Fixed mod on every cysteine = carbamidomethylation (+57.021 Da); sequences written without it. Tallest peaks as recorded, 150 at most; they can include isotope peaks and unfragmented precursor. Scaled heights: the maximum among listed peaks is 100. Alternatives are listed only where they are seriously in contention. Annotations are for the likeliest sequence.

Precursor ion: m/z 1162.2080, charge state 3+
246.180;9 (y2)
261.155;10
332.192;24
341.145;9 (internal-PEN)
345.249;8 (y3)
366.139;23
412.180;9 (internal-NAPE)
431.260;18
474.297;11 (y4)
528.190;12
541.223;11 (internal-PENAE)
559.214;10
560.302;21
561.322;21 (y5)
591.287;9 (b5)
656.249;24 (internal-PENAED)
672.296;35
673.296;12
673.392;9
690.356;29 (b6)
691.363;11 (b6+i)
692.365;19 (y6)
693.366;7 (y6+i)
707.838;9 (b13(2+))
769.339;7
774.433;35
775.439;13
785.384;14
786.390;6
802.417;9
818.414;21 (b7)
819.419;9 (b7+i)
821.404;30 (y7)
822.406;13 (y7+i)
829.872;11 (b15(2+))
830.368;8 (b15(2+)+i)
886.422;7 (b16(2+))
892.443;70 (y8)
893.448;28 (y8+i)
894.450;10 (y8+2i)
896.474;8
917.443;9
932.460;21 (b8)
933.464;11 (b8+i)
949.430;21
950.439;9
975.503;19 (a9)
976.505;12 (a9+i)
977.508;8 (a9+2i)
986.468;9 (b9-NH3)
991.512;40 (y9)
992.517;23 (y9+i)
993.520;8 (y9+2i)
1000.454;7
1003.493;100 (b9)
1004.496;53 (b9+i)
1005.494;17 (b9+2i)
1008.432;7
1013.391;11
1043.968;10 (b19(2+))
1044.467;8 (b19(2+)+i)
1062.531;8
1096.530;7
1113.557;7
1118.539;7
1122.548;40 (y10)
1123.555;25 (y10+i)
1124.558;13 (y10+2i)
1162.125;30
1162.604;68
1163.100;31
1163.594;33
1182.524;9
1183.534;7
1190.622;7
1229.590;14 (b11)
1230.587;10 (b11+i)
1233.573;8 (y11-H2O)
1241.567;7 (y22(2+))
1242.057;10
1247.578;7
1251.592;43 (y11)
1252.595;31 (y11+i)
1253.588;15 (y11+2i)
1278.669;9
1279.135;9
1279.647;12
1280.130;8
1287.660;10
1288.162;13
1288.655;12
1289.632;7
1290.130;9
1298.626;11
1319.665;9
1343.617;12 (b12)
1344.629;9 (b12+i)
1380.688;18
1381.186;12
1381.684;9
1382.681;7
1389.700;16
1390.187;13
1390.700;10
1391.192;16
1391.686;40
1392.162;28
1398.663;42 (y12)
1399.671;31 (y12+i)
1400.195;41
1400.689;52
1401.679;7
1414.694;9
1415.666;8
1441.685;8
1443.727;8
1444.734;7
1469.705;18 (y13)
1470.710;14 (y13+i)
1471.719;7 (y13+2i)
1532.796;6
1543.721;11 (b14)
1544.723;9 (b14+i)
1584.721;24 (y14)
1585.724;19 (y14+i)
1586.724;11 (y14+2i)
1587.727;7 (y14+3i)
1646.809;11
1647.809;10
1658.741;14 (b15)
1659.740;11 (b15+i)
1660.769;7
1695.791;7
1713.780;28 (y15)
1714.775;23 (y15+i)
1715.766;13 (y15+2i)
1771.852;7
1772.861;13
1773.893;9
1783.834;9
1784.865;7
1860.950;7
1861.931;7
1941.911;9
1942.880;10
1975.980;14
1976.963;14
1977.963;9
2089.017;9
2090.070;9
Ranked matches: {"YRAEAVQNAPENAEDIEDAFEMVAEMSEVVK": 0.90}
Modifications: none
Theoretical neutral mass: 3483.5810 Da
Backbone bonds with an ion: 24 of 30
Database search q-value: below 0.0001
Observed mass: 3483.602 Da

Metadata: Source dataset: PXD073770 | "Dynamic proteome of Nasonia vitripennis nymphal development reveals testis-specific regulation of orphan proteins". The origin of the sample is Nasonia vitripennis. Proteolysis was carried out with trypsin. Note that the instrument was Q Exactive HF.